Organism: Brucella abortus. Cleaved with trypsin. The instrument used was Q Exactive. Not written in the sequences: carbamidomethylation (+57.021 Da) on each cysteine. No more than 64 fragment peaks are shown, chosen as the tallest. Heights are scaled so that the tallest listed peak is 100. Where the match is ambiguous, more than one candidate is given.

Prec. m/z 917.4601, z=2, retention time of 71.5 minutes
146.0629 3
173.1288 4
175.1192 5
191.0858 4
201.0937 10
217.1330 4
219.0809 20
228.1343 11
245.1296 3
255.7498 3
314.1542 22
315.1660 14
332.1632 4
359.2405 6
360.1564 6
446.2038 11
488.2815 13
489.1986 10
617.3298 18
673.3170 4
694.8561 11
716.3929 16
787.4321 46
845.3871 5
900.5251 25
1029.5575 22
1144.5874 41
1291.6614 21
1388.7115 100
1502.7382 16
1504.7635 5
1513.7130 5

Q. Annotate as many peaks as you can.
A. y1 = 175.1192; a2 = 191.0858; PF-CO internal = 217.1330; b2 = 219.0809; IN internal = 228.1343; PF internal = 245.1296; b3-H2O = 314.1542; SIN internal = 315.1660; b3 = 332.1632; y3 = 359.2405; PFD internal = 360.1564; b4 = 446.2038; y4 = 488.2815; PFDE internal = 489.1986; y5 = 617.3298; PFDEIA internal = 673.3170; y12^2 = 694.8561; y6 = 716.3929; y7 = 787.4321; y8 = 900.5251; y9 = 1029.5575; y10 = 1144.5874; y11 = 1291.6614; y12 = 1388.7115; y13 = 1502.7382

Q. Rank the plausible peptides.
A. MSINPFDEIAVEEAIR (confidence 99%)

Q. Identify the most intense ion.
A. m/z 1388.7115: y12, the last 12 residues (PFDEIAVEEAIR), charge 1+.

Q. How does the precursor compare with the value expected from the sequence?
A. +4.2 ppm, based on a calculated m/z of 917.4562.

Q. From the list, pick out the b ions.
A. b2, b3 and b4.

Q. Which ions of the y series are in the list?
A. y1, y3, y4, y5, y6, y7, y8, y9, y10, y11, y12 and y13.